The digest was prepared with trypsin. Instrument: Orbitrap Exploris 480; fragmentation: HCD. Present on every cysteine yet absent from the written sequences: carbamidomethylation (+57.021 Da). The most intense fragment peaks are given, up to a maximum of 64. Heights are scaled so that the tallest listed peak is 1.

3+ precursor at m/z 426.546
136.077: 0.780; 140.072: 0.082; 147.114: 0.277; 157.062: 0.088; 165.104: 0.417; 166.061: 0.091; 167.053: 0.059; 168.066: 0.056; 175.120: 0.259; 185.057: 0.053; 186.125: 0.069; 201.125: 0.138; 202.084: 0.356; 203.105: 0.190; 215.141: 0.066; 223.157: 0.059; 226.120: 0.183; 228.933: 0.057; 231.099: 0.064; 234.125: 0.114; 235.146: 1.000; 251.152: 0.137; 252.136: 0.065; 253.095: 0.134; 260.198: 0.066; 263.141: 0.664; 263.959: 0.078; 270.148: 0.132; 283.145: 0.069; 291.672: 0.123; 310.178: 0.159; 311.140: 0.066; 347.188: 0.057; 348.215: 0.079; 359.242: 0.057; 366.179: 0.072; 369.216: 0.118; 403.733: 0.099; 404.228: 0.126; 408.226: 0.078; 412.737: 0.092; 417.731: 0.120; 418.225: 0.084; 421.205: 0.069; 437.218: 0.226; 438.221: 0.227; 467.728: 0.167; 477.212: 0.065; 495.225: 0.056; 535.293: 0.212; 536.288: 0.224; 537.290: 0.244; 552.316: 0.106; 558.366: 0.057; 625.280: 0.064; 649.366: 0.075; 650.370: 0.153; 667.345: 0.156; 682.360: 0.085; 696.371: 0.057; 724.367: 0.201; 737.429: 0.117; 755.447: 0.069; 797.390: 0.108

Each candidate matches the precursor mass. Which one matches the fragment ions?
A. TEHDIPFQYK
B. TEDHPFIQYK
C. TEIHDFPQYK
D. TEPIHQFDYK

Candidate C. Matched b and y fragment ions: 4 for A, 3 for B, 7 for C and 3 for D.

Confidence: 0.99
Peaks accounted for: [(136.08, "Y immonium"), (147.11, "y1"), (203.11, "a2"), (231.10, "b2"), (310.18, "y2"), (366.18, "int(IHD)"), (467.73, "y7(2+)"), (495.23, "int(EIHD)"), (535.29, "y4"), (682.36, "y5"), (797.39, "y6")]